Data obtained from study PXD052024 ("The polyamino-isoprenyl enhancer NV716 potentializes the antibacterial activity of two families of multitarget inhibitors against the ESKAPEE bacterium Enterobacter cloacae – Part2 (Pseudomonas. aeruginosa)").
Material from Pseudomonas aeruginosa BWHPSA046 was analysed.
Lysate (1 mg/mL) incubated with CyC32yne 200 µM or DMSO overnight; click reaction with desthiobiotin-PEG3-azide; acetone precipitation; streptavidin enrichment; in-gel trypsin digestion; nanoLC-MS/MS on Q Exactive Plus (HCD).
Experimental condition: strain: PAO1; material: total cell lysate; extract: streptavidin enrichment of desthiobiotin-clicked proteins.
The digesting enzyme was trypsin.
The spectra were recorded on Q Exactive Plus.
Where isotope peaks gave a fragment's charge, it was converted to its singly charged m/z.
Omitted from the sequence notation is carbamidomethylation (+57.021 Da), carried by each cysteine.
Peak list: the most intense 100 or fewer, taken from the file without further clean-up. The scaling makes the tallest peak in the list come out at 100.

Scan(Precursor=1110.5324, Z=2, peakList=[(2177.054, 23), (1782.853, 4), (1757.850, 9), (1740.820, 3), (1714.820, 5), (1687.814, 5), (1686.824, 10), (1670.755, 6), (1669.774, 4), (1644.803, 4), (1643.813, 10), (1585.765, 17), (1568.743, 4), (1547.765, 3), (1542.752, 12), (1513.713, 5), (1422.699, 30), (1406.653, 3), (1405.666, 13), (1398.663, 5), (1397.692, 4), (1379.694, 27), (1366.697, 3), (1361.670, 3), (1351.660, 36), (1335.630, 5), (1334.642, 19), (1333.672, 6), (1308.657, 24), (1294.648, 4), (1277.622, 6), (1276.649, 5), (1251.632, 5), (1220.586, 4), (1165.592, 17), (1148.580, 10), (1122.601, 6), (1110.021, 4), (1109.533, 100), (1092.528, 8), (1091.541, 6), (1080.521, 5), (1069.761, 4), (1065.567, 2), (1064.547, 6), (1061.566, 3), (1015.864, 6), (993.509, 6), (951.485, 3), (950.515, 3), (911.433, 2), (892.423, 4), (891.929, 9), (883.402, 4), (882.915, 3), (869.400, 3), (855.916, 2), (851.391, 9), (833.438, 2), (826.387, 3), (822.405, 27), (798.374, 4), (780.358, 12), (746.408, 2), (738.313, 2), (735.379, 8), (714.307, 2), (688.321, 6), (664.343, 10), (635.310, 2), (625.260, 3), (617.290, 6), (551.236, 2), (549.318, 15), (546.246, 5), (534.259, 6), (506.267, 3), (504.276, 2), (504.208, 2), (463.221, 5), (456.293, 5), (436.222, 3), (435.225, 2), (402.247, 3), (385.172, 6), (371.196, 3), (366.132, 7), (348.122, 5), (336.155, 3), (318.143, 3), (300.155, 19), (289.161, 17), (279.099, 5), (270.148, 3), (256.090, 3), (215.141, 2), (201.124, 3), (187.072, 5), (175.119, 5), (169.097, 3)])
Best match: GELYATYAGETAK(carb)SADFIGGR
Match confidence: fairly confident, 90%
Modifications: carbamylation on K13
Calculated monoisotopic mass: 2219.0495 Da
Precursor mass error: +0.3 ppm
Matched intensity: 48%
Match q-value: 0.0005
Protein: Porin D (oprD, P32722)
Location: 193-213
Species: Pseudomonas aeruginosa
Residues whose order the peaks leave open: G1-E2
Peaks accounted for: 175.119 = y1, 187.072 = b2, 289.161 = y3, 300.155 = b3, 318.143 = int YAT-H2O, 336.155 = int YAT, 402.247 = y4, 435.225 = a4, 463.221 = b4, 534.259 = b5, 549.318 = y5, 617.290 = b6-H2O, 635.310 = b6, 664.343 = y6, 735.379 = y7, 780.358 = b7-H2O, 798.374 = b7, 822.405 = y8, 851.391 = b8-H2O, 869.400 = b8, 993.509 = y9, 1064.547 = y10, 1148.580 = y11-NH3, 1165.592 = y11, 1276.649 = y12-H2O, 1277.622 = y12-NH3, 1294.648 = y12, 1333.672 = y13-H2O, 1334.642 = y13-NH3, 1351.660 = y13, 1398.663 = b13, 1405.666 = y14-NH3, 1422.699 = y14, 1568.743 = y15-NH3, 1585.765 = y15, 1669.774 = y16-NH3, 1686.824 = y16, 1687.814 = y16 M+1, 1740.820 = y17-NH3, 1757.850 = y17